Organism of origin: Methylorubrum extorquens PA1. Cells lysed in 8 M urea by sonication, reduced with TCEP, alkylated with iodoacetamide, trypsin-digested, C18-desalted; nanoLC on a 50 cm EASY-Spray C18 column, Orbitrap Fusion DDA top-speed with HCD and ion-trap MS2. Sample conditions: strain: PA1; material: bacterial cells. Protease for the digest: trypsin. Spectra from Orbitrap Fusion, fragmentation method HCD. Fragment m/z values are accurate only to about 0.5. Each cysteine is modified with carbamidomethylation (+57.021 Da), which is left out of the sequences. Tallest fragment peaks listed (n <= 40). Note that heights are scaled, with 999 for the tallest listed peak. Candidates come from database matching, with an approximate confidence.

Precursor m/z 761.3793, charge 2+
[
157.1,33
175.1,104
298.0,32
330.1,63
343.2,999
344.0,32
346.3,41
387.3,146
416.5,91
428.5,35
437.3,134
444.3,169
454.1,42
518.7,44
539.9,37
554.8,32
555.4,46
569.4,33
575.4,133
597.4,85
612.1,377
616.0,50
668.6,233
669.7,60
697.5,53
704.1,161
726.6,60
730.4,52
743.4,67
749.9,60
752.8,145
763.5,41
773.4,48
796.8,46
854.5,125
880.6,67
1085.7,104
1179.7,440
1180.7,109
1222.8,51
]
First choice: DAIHCEKPIDPAR
Estimated confidence: secure
PTMs: only the fixed ones; Theoretical neutral mass: 1520.7406 Da; Mass error: +2.3 ppm; Explained intensity: 70%; Cleavages seen: 8 of 12; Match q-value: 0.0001; Source protein: Response regulator (BK022_14300, A0A1S1P890)
Annotation: y1 = 175.1 | y3 = 343.2 | y6 = 668.6 | y7 = 796.8 | y9 = 1085.7 | y10 = 1222.8 | y10++ = 612.1 | y12++ = 704.1 | b4 = 437.3 | b5 = 597.4 | b6 = 726.6 | b7 = 854.5 | b10 = 1179.7 | a5 = 569.4 | precursor-H2O++ = 752.8 | y6 isotope = 669.7 | b10 isotope = 1180.7